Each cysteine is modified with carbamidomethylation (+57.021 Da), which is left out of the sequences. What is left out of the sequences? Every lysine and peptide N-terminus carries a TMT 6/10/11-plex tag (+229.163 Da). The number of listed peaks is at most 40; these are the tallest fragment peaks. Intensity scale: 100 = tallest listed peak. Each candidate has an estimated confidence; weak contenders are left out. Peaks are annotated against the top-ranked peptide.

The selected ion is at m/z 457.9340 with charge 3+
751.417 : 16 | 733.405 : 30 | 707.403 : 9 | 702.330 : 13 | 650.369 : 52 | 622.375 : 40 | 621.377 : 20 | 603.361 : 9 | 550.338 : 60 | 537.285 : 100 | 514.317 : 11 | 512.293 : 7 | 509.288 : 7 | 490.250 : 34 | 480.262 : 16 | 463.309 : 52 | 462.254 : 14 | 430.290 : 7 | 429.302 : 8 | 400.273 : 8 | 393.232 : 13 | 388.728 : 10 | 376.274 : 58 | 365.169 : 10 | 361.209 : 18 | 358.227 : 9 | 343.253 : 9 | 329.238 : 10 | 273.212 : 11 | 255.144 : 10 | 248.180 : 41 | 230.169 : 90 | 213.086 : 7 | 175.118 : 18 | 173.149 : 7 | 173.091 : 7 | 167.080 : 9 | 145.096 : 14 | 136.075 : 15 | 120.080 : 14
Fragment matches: imm Y (136.08); internal TA-28 (145.10); internal TA (173.09); intact tag (230.17); y(1) (376.27); b(1) (393.23); b(2)-18 (462.25); y(2) (463.31); b(2) (480.26); a(3) (509.29); b(3) (537.29); y(3) (550.34); y(4)-18 (603.36); y(4) (621.38); a(4) (622.38); b(4) (650.37); b(5)-18 (733.41); b(5) (751.42)
Interpretation: YSGLTASSK
Posterior probability: 99%
Other contenders: n/a
PTMs: only the fixed ones; Molecular formula: C55[13C]8H104N12[15N]2O19; Error: -0.7 ppm; Backbone bonds with an ion: 8 of 8; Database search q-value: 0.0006

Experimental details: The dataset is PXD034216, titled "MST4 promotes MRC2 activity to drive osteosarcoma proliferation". Biological source: Homo sapiens. Sample conditions: strain: SaOS-2; material: osteosarcoma cells; tmt mix: MST4 overexpression and empty vector control, three replicates each. Peptides were generated by digestion with trypsin. The fragmentation method was HCD, and the measurements were made on Orbitrap Fusion.